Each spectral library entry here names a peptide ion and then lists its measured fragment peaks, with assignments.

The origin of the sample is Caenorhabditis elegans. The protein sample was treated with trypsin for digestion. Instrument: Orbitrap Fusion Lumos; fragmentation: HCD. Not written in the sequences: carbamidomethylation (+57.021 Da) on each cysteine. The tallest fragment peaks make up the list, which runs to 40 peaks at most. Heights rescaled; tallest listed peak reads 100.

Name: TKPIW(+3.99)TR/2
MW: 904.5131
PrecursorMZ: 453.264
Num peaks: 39
120.081 1
129.092 1
129.102 33
136.076 2
157.134 1
175.119 3 y1
178.249 3
180.905 1
183.150 5 internal PI-CO
185.129 2
199.180 1
211.144 3 internal PI
212.139 6 b2-H2O
213.122 1 b2-NH3
230.150 9 b2
276.165 2 y2
312.682 4
338.693 12 y5²⁺
361.210 6
373.709 3
375.984 1
402.740 2 y6²⁺
414.178 1
438.069 1
449.215 5 y3-NH3
466.243 8 y3
467.240 1
487.300 4
566.274 1
579.325 7 y4
624.358 2
658.369 2 y5-H2O
659.356 5 y5-NH3
676.379 100 y5
679.367 2
721.410 5
722.401 1
775.408 1
776.419 3
Chance of being right: 90%